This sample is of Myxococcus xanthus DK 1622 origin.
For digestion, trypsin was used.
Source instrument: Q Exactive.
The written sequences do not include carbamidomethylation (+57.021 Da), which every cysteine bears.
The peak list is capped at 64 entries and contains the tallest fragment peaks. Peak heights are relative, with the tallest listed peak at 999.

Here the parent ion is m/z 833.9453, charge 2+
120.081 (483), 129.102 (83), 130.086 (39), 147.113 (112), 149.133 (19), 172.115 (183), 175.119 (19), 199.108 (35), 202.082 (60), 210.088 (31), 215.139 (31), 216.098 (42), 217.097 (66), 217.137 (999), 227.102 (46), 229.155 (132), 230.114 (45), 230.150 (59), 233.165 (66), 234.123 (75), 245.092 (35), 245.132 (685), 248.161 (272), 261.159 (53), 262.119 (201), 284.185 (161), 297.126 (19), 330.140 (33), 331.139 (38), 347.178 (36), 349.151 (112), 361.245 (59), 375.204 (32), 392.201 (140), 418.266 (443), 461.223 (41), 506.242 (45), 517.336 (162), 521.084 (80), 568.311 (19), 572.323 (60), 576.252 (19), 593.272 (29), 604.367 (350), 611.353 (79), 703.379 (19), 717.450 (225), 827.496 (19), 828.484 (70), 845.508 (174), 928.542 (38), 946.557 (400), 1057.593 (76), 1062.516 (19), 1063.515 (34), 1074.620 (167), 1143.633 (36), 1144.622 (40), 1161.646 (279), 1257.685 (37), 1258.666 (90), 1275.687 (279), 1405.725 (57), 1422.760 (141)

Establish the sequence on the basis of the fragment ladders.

The precursor appears at m/z 833.9453 with charge 2+; its neutral mass is 1665.876 Da.

y series, C-terminal residue first, counted from water plus a proton (19.018):
y1 147.113: +128.095 = K
y2 248.161: +101.048 = T
y3 361.245: +113.084 = L/I
y4 418.266: +57.021 = G
y5 517.336: +99.070 = V
y6 604.367: +87.031 = S
y7 717.450: +113.083 = L/I
y8 845.508: +128.058 = Q
y9 946.557: +101.049 = T
y10 1074.620: +128.063 = Q
y11 1161.646: +87.026 = S
y12 1275.687: +114.041 = N
y13 1422.760: +147.073 = F
Delta mass, final y ion to intact peptide (MH+): 244.12 = tentatively F + P, or L/I + M, order unknown

b ions, from the N-terminus, starting at a proton (1.007):
b2 245.132: +244.125 = tentatively F + P, or L/I + M, order unknown
b3 392.201: +147.069 = F
b4 506.242: +114.041 = N
b5 593.272: +87.030 = S
b? 1063.515: +470.243 = an open gap

Result: [gap 244.125]FNSQTQLSVGLTK, incomplete where a mass is shown. Mass does not tell L from I, so L stands for either.

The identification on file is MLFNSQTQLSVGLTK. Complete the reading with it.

244.125: ML, 244.125 by calculation
Calculated mass 1665.876 Da; observed 1665.876 Da.

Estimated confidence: secure, 99%
Peak identities: y1+ at 147.113, y2+ at 248.161, y3+ at 361.245, y4+ at 418.266, y5+ at 517.336, y6+ at 604.367, y7+ at 717.450, y8+ at 845.508, y9+ at 946.557, y10+ at 1074.620, y11+ at 1161.646, y12+ at 1275.687, y13+ at 1422.760, b2+ at 245.132, b3+ at 392.201, b4+ at 506.242, b5+ at 593.272, b9+ at 1063.515, y1-H2O+ at 129.102, y1-NH3+ at 130.086, y2-H2O+ at 230.150, y8-H2O+ at 827.496, y8-NH3+ at 828.484, y9-H2O+ at 928.542, y10-NH3+ at 1057.593, y11-H2O+ at 1143.633, y11-NH3+ at 1144.622, y11-H2O++ at 572.323, y12-H2O+ at 1257.685, y12-NH3+ at 1258.666, y13-NH3+ at 1405.725, b5-NH3+ at 576.252, a2+ at 217.137, internal NS at 202.082, internal LT at 215.139, internal SQ at 216.098, internal QT at 230.114, internal LF-CO at 233.165, internal FN-CO at 234.123, internal LF at 261.159, internal FN at 262.119, internal NSQ at 330.140, internal FNS-H2O at 331.139, internal FNS at 349.151, internal LFN at 375.204, F immonium at 120.081